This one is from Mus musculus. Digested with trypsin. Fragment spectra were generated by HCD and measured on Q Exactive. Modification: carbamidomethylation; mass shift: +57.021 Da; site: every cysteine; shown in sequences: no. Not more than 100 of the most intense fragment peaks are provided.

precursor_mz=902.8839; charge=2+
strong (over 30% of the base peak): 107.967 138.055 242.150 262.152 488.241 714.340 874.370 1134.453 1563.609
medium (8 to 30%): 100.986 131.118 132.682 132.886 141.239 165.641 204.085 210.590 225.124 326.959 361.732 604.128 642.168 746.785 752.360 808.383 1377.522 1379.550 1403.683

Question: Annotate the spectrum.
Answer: {"714.34": "y6", "242.15": "b2", "488.24": "y4", "1134.45": "y9", "874.37": "y7", "1563.61": "y12", "262.15": "y2", "1377.52": "y11", "225.12": "b2-17"}

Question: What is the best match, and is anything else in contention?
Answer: IQWNEEMCPEPESR (prob. 99%)

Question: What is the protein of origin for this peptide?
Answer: Protein shisa-5 (Shisa5, Q9D7I0), residues 63 to 76.